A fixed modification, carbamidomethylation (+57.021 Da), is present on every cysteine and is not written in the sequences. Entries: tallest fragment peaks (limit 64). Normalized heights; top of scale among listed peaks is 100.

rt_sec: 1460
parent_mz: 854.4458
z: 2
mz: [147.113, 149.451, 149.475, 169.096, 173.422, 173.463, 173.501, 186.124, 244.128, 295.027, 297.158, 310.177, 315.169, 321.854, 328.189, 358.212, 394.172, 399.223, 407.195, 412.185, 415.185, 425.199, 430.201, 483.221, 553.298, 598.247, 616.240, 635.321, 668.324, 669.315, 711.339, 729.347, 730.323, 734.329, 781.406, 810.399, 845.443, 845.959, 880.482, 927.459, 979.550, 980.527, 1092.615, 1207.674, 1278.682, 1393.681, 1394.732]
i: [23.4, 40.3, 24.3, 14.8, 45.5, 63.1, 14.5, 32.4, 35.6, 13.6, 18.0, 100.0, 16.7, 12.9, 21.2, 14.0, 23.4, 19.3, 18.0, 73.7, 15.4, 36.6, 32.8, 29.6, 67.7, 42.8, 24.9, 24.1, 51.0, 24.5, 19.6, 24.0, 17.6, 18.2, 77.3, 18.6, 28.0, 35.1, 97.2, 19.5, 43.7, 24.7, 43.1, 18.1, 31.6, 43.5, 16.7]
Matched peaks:
m/z 147.113: y1 +K
m/z 310.177: y2 +Y
m/z 425.199: y3 +D
m/z 553.298: y4 +K
m/z 668.324: y5 +D
m/z 781.406: y6 +L
m/z 880.482: y7 +V
m/z 979.550: y8 +V
m/z 1092.615: y9 +L
m/z 1207.674: y10 +D
m/z 1278.682: y11 +A
m/z 315.169: b3 +EGK
m/z 430.201: b4 +D
m/z 729.347: b7 +ADL
m/z 407.195: y3-H2O
m/z 297.158: b3-H2O
m/z 412.185: b4-H2O
m/z 483.221: b5-H2O
m/z 598.247: b6-H2O
m/z 711.339: b7-H2O
m/z 810.399: b8-H2O
m/z 845.443: parent-H2O²⁺
m/z 186.124: internal GK
m/z 244.128: internal KD
m/z 328.189: internal DLV
m/z 399.223: internal ADLV
m/z 415.185: internal DADL
Possible sequences:
1. EGKDADLVVLDKDYK, firm
Monoisotopic mass: 1706.8727 Da | Precursor error: +2.6 ppm | Matched intensity: 67% | Backbone bonds with an ion: 12 of 14 | Protein's organism: Fusobacterium nucleatum | Order not fixed by the main ion series: E1-K3

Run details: Biological source: Fusobacterium nucleatum subsp. nucleatum ATCC 23726. The sample: strain: ATCC 23726. The proteins were cleaved with trypsin. Acquisition: HCD on Orbitrap Fusion.